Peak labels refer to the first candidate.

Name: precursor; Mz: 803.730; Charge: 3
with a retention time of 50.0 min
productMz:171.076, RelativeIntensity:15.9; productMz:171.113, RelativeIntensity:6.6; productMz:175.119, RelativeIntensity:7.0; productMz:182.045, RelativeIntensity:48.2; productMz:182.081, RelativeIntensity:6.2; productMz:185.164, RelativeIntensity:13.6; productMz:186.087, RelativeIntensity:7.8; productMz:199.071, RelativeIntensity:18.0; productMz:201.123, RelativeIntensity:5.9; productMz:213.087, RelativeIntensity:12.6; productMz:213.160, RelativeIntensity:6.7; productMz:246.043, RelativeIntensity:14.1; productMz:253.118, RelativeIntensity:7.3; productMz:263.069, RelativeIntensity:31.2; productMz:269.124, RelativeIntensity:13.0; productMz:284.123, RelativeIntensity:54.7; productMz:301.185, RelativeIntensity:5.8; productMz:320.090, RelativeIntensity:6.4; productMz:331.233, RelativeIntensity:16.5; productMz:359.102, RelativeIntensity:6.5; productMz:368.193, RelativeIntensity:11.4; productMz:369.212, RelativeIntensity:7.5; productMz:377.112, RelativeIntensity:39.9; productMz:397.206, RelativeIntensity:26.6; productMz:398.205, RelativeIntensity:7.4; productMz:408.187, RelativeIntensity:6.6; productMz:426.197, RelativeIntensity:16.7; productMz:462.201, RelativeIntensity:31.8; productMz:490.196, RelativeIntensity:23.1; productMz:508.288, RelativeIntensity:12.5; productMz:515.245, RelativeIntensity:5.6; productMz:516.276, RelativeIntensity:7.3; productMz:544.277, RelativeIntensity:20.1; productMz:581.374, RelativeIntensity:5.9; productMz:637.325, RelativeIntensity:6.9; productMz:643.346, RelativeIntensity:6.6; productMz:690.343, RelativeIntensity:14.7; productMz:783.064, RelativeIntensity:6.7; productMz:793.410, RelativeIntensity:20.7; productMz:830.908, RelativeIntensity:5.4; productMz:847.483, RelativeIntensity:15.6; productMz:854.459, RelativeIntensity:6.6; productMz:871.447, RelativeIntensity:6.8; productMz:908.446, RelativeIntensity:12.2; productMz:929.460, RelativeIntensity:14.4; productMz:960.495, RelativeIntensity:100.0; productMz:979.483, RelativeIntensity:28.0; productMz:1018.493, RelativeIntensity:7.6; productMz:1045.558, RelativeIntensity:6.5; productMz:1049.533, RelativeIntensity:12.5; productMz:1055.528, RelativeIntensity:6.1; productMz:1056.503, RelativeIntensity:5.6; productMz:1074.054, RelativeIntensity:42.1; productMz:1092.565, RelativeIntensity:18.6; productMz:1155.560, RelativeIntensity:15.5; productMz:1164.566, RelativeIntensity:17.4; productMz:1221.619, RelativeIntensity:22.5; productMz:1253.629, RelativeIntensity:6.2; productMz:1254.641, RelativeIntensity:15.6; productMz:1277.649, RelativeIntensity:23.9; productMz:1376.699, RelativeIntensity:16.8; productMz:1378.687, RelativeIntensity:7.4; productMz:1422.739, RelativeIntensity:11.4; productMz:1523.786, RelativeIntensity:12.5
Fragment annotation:
- 331.233: y3
- 581.374: y5
- 1049.533: y9
- 1164.566: y10
- 1277.649: y11
- 1376.699: y12
- 1523.786: y13
- 854.459: y15++
- 960.495: y17++
- 1045.558: y19++
- 1074.054: y20++
- 263.069: b2
- 320.090: b3
- 377.112: b4
- 490.196: b5
- 199.071: b2-CH4SO
- 359.102: b4-H2O
- 426.197: b5-CH4SO
- 462.201: a5
- 284.123: int PDA
- 397.206: int LPDA
- 544.277: int PDALF
- 643.346: int PDALFV
Peptide call: DM[Oxidation]GGLPDALFVIDADH[Oxidation]EHIAIK
Reliability: 40%
Observed mass: 2408.168 Da

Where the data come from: Sample conditions: method: data-dependent acquisition. Protein digestion was performed with trypsin. Which fragmentation method? HCD.